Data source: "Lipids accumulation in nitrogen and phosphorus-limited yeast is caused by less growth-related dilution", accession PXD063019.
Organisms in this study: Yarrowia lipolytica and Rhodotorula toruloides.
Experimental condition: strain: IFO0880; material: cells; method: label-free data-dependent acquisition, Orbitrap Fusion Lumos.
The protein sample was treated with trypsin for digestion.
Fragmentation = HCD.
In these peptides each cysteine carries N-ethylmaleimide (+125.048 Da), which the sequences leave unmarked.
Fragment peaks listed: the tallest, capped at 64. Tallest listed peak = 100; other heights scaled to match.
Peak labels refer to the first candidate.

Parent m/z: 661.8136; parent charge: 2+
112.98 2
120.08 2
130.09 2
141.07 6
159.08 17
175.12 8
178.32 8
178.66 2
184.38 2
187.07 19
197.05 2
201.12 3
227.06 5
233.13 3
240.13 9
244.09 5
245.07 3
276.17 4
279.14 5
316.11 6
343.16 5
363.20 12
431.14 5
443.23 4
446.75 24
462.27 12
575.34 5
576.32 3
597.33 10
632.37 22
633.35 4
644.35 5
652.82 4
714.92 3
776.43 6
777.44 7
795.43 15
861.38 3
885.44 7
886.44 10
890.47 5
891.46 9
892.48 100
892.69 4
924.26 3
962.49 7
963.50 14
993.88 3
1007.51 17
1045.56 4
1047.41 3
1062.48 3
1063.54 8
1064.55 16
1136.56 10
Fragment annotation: {"175.12": "y_1", "276.17": "y_2", "363.20": "y_3", "462.27": "y_4", "632.37": "y_6", "795.43": "y_7", "892.48": "y_8", "446.75": "y_8++", "1007.51": "y_9", "1136.56": "y_10", "187.07": "b_2", "316.11": "b_3", "431.14": "b_4", "159.08": "a_2", "227.06": "internal-ED-H2O", "245.07": "internal-ED"}
ID: GEEDPYGLVSTR [high, 99%]
Calculated monoisotopic mass: 1321.6150 Da; Cleavages seen: 9 of 11; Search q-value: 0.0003; Observed mass: 1321.613 Da